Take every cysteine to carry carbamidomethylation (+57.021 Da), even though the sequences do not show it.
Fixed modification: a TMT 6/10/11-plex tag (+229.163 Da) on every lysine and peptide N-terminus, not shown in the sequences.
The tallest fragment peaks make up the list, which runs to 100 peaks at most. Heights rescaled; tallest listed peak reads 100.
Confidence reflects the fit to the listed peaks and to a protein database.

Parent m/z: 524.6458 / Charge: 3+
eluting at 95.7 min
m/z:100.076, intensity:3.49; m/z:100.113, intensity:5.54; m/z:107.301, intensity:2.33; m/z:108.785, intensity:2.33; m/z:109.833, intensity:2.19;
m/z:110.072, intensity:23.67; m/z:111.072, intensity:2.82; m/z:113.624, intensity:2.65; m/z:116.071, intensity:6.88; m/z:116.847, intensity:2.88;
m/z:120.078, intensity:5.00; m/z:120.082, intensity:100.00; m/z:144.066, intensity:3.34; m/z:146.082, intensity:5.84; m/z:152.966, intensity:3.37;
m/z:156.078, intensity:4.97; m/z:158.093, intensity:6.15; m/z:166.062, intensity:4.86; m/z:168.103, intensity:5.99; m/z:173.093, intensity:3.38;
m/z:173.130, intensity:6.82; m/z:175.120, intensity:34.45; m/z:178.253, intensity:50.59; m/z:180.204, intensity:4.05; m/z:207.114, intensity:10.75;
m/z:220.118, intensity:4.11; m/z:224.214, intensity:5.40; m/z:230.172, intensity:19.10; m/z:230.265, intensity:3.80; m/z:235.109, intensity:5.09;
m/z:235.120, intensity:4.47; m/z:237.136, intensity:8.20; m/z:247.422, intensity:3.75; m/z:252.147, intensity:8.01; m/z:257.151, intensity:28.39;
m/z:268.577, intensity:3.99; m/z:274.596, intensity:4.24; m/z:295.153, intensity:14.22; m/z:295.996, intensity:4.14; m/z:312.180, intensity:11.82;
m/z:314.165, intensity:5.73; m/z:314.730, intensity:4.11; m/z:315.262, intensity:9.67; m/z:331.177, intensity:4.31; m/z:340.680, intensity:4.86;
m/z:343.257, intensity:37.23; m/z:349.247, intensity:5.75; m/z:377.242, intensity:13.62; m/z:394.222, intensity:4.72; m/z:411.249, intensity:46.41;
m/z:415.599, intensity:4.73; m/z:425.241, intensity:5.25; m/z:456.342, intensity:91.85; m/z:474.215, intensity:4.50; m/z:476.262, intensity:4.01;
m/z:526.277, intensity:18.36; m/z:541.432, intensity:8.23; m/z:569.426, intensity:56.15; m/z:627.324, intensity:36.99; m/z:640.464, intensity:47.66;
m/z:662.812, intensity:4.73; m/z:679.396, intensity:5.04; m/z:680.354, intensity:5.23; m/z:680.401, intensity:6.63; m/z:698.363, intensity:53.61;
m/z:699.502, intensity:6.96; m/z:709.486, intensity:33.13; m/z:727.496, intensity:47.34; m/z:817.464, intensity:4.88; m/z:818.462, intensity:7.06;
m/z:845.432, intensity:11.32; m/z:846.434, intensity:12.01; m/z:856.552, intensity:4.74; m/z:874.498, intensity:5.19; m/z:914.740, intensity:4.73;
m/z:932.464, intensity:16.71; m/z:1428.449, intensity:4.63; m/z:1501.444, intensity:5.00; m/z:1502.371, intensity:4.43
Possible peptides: {"IIIASFATN[Deamidated]VHR": "very high, 99%"}
Elemental formula: C69[13C]4H119N18[15N]O19 | Calculated monoisotopic mass: 1570.9034 Da | Precursor error: +7.7 ppm | Cleavages seen: 11 of 11 | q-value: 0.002 | From protein: Ribonuclease J (rnj, B8FQY7) | Protein positions: 224-235 | Neutral mass: 1570.916 Da | Order not shown by the fragments: none
Assignments:
- 175.120: y(1)
- 312.180: y(2)
- 411.249: y(3)
- 526.277: y(4)
- 627.324: y(5)
- 314.165: y(5)(2+)
- 698.363: y(6)
- 845.432: y(7)
- 932.464: y(8)
- 343.257: b(1)
- 456.342: b(2)
- 569.426: b(3)
- 640.464: b(4)
- 727.496: b(5)
- 158.093: y(1)-NH3
- 295.153: y(2)-NH3
- 394.222: y(3)-NH3
- 680.354: y(6)-H2O
- 340.680: y(6)-H2O(2+)
- 709.486: b(5)-H2O
- 856.552: b(6)-H2O
- 315.262: a(1)
- 541.432: a(3)
- 699.502: a(5)
- 173.093: internal AT
- 207.114: internal SF-CO
- 235.109: internal SF
- 237.136: internal VH
- 110.072: imm H
- 120.082: imm F
- 230.172: whole tag
- 846.434: y(7) 13C

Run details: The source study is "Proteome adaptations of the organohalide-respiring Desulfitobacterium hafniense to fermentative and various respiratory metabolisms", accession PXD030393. Species of origin: Desulfitobacterium hafniense DCB-2. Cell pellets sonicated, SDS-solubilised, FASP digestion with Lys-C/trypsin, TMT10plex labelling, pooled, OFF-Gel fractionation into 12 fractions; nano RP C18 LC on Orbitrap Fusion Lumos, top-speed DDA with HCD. The sample: strain: DCB-2; material: cells; extract: OFF-Gel peptide fraction; fraction: 10. Enzymatic digestion was performed using trypsin. Peptides were fragmented with HCD and the spectra were recorded on Orbitrap Fusion Lumos.